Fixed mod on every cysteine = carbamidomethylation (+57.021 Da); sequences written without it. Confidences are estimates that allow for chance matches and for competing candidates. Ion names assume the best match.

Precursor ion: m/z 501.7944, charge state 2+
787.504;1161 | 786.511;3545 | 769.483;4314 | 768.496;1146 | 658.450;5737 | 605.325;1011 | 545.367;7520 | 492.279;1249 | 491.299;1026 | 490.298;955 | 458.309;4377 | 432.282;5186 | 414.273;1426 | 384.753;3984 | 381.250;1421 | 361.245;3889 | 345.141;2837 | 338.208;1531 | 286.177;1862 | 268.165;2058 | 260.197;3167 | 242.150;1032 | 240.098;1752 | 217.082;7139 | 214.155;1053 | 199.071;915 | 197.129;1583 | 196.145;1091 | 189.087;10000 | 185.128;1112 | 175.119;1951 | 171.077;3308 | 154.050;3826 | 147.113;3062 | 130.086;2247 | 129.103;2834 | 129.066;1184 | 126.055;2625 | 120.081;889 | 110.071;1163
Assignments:
ion	m/z
y1 +K	147.113
y2 +L	260.197
y3 +T	361.245
y4 +A	432.282
y5 +L	545.367
y6 +I	658.450
y7 +Q	786.511
b2 +SE	217.082
b3 +Q	345.141
y1-H2O	129.103
y1-NH3	130.086
y4-H2O	414.273
y7-H2O	768.496
y7-NH3	769.483
y7-H2O^2	384.753
b2-H2O	199.071
a2	189.087
internal LA	185.128
internal QI-CO	214.155
internal QI	242.150
internal LAT-H2O	268.165
internal LAT	286.177
Peptide candidates:
  SEQILATLK - confident
Molecular formula: C44H79N11O15 | Theoretical neutral mass: 1001.5757 Da | Precursor error: -1.5 ppm | Share of listed intensity explained: 70% | From protein: Pre-mRNA-processing factor 19 (PRPF19, Q9UMS4) | Location: 253-261 | Observed mass: 1001.574 Da | Order not shown by the fragments: S1-E2

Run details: The sample derives from Homo sapiens. Peptides were fragmented with HCD.